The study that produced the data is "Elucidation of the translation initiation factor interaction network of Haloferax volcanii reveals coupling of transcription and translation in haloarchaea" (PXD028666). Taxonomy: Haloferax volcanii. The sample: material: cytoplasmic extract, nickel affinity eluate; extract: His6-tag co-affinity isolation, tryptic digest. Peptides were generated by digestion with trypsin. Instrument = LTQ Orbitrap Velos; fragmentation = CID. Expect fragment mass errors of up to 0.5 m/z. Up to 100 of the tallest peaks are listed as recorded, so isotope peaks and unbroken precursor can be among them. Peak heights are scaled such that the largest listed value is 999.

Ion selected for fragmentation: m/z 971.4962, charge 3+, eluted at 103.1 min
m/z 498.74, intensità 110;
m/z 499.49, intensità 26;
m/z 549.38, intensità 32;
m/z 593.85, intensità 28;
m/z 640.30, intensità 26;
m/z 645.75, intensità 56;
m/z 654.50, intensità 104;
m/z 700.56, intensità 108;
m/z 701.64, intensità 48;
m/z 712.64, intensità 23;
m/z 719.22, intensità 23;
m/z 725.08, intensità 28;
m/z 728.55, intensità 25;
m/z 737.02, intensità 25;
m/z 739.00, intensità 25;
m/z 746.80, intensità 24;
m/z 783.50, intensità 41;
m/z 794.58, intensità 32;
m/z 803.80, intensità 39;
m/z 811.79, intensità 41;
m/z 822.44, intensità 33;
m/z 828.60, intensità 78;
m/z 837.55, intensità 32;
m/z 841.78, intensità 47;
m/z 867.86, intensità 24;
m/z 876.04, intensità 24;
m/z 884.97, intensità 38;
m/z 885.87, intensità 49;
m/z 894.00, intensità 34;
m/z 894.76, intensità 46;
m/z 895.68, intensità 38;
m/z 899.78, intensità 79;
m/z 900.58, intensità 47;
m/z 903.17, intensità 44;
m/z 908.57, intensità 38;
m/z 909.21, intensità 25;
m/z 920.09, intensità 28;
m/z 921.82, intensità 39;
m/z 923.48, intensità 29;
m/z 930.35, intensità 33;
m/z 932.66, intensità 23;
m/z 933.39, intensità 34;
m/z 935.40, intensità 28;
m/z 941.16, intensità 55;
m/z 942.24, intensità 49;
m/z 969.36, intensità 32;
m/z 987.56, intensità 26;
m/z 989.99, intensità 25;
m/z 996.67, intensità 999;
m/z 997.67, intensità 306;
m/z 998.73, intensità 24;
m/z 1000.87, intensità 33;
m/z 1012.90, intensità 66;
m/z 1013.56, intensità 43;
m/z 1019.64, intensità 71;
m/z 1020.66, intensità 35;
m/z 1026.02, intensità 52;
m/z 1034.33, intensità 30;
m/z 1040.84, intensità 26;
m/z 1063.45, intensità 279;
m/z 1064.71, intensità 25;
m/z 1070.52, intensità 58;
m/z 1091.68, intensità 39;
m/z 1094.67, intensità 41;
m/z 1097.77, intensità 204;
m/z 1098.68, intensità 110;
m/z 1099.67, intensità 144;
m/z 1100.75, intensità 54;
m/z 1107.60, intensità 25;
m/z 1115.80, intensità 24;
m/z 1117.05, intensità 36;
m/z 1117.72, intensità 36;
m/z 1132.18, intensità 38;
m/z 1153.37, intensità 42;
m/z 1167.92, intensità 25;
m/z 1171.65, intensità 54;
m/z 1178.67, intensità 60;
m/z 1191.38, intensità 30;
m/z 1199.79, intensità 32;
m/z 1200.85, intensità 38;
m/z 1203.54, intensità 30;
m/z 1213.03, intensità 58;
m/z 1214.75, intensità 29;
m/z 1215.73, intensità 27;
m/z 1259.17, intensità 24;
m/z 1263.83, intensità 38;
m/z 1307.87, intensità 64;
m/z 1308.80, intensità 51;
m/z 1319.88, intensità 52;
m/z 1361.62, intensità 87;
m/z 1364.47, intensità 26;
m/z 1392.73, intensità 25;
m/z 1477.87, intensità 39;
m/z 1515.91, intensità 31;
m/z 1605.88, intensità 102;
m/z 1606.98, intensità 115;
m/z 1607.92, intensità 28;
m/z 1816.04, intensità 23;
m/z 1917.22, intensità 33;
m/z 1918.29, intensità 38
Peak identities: y6 = 700.56, y7 = 828.60, y9 = 996.67, y9²⁺ = 498.74, y10 = 1097.77, y12 = 1307.87, y12²⁺ = 654.50, y13²⁺ = 719.22, b6 = 728.55, b10 = 1099.67, b11 = 1214.75, b13²⁺ = 739.00, b14 = 1605.88, b16 = 1816.04, b16²⁺ = 908.57, b22²⁺ = 1199.79, b12 or b25-NH3²⁺ = 1361.62, y6 M+1 = 701.64, y9 M+1 = 997.67, y10 M+1 = 1098.68, b10 M+1 = 1100.75, b11 M+1 = 1215.73, y12 M+1 = 1308.80, b14 M+1 = 1606.98
Interpretation: TIDEIRNGSIDFDEPLTPAQGQNIIR
Assignment confidence: probable, 90%
Close rivals: -
Molecular formula: C125H202N36O44 | Theoretical neutral mass: 2911.4676 Da | Precursor mass error: -0.3 ppm | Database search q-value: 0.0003 | Measured neutral mass: 2911.467 Da | Stretches of unproven order: T1-R6, N7-I10, F12-D13, P15-L16, P18-A19, G21-Q22, N23-R26